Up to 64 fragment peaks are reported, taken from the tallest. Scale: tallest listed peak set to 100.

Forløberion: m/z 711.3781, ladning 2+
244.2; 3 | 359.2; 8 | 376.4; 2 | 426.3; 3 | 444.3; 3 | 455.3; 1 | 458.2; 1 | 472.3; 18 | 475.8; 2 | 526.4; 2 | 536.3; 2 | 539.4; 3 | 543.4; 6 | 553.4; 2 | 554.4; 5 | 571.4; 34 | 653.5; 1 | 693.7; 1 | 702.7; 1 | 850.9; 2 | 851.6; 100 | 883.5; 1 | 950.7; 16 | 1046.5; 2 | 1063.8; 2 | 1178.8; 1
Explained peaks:
- 851.6: y5
- 571.4: b5
- 472.3: b4
- 950.7: y6
- 359.2: b3
- 543.4: a5
- 554.4: b5-NH3
- 444.3: a4
- 426.3: y5^2
- 539.4: y2
- 244.2: b2
- 376.4: y1
- 553.4: b5-H2O
- 1046.5: b9
- 653.5: y3
- 455.3: b4-NH3
- 883.5: b8
Top candidate: NEDIVPTNYK(+229.16) (prob. 99%)
Mods: a TMT 6/10/11-plex tag on K10; Molecular formula: C60[13C]4H101N14[15N]O21; Intensity explained: 93%; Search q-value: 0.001; Protein match: Peroxisomal membrane protein PMP34 (SLC25A17, O43808); Neutral mass: 1420.742 Da

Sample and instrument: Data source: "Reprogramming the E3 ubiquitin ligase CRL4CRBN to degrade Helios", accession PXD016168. The sample was sourced from Homo sapiens. The protein sample was treated with trypsin for digestion. Setup: Orbitrap Fusion Lumos, CID. Expect fragment mass errors of up to 0.5 m/z.